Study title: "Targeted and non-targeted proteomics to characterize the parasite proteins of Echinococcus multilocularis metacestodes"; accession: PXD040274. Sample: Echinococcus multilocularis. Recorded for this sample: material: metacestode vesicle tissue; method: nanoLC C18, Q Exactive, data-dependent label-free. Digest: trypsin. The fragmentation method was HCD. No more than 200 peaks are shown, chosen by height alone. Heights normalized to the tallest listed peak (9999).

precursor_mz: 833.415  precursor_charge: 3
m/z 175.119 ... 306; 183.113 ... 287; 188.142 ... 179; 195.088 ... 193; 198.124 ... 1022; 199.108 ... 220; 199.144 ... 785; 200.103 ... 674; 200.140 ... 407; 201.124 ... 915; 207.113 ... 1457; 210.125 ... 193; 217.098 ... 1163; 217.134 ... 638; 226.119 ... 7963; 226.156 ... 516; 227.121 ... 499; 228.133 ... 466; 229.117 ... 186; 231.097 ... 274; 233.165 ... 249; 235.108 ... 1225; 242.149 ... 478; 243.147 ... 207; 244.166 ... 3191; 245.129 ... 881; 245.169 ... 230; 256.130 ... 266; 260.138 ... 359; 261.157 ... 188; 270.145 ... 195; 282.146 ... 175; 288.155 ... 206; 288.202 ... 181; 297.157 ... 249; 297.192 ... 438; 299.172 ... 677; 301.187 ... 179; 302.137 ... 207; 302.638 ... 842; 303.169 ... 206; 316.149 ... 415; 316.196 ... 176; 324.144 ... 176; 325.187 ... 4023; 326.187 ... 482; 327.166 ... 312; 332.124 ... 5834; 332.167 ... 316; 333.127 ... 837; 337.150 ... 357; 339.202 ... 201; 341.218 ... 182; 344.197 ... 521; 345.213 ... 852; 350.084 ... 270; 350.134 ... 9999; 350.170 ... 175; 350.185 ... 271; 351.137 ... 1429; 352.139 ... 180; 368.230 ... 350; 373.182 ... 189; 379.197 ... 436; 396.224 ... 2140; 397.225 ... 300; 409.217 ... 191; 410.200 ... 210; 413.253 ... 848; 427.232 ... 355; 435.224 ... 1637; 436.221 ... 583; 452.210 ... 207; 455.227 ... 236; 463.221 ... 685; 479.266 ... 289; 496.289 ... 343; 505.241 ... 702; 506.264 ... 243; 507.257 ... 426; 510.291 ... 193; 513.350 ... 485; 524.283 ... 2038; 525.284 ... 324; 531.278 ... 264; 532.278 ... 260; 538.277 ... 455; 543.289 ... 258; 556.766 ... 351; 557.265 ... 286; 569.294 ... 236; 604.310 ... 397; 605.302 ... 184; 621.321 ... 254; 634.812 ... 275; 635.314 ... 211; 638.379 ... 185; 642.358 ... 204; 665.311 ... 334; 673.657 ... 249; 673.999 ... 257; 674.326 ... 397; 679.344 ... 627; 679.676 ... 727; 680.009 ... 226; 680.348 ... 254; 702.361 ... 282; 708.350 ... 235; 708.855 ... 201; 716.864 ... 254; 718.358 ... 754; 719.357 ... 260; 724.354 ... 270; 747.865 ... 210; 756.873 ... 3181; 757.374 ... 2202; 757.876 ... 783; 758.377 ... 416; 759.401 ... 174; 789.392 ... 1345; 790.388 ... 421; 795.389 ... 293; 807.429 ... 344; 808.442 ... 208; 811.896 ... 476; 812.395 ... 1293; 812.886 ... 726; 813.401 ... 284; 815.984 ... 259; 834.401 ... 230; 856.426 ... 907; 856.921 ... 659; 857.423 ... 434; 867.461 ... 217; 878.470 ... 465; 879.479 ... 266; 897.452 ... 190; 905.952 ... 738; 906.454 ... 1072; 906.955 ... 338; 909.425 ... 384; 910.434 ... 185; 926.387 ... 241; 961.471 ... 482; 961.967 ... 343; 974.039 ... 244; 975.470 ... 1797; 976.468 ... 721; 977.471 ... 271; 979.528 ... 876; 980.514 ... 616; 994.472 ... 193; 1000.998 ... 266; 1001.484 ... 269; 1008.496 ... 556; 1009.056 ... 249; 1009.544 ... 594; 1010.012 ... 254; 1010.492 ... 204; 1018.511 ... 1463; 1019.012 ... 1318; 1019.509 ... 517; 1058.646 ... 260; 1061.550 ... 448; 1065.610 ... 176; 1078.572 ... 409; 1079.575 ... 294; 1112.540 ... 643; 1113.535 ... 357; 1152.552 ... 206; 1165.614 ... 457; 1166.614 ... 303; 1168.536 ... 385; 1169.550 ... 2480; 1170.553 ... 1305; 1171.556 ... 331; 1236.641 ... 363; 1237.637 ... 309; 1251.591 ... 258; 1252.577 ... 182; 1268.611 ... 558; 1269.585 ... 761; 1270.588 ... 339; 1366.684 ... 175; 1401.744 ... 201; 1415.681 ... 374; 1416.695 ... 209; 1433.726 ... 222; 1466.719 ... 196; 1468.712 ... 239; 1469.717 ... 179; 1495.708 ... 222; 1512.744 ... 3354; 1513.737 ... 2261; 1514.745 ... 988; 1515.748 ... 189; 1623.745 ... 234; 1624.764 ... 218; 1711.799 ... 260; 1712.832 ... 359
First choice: FSDLPQVAQPFVGHWANVC[+57.0215]TPK
How sure: 0.99
Modified residues: carbamidomethylation on C19
Molecular formula: C115H168N30O31S
Theoretical neutral mass: 2497.2213 Da
Organism: Echinococcus multilocularis
Order taken from the database: F1-S2, P5-Q6, A8-Q9, P21-K22
Fragment assignments: 350.134 is b3 | 226.119 is internal PQ | 332.124 is b3-H2O | 325.187 is internal PQV | 1512.744 is y13 | 244.166 is y2 | 756.873 is y13++ | 1169.550 is y10 | 1513.737 is y13 13C | 757.374 is y13++ 13C | 396.224 is internal PQVA | 524.283 is internal PQVAQ | 975.470 is y8 | 435.224 is a4 | 1018.511 is y18++ | 207.113 is a2 | 351.137 is b3 13C | 789.392 is y7 | 1019.012 is y18++ 13C | 1170.553 is y10 13C | 812.395 is y14-NH3++ | 235.108 is b2 | 217.098 is b2-H2O | 906.454 is y16++ 13C | 198.124 is internal PQ-CO | 1514.745 is y13 13C2 | 201.124 is internal DL-CO | 856.426 is y15++ | 245.129 is internal PF | 345.213 is y3 | 333.127 is b3-H2O 13C | 757.876 is y13++ 13C2 | 718.358 is y6 | 905.952 is y16++ | 976.468 is y8 13C | 505.241 is y4 | 463.221 is b4 | 299.172 is internal QVA | 200.103 is internal AQ | 856.921 is y15++ 13C | 1112.540 is y9 | 217.134 is internal PF-CO | 1268.611 is y11 | 344.197 is internal PFV | 1019.509 is y18++ 13C2 | 226.156 is y2-H2O | 227.121 is internal PQ 13C | 961.471 is y17-NH3++ | 326.187 is internal PQV 13C | 811.896 is y14-H2O++ | 228.133 is internal QV | 538.277 is internal PFVGH | 857.423 is y15++ 13C2 | 758.377 is y13++ 13C3 | 316.149 is internal SDL | 200.140 is internal QV-CO | 604.310 is y5 | 1415.681 is y12 | 1113.535 is y9 13C | 427.232 is internal QVAQ | 556.766 is y9++ | 961.967 is y17-NH3++ 13C | 906.955 is y16++ 13C2 | 1171.556 is y10 13C2 | 525.284 is internal PQVAQ 13C | 397.225 is internal PQVA 13C | 557.265 is y9++ 13C | 634.812 is y11++ | 977.471 is y8 13C2 | 724.354 is internal PFVGHW | 719.357 is y6 13C | 1251.591 is y11-NH3 | 1010.012 is y18-NH3++ | 297.157 is internal AQP | 708.350 is y12++ | 1623.745 is y14-NH3 | 245.169 is y2 13C | 1495.708 is y13-NH3 | 199.108 is internal TP | 635.314 is y11++ 13C | 747.865 is y13-H2O++ | 1416.695 is y12 13C | 339.202 is internal LPQ | 708.855 is y12++ 13C | 195.088 is internal GH | 897.452 is y16-NH3++ | 1515.748 is y13 13C3 | 229.117 is internal DL | 352.139 is b3 13C2 | 324.144 is internal HW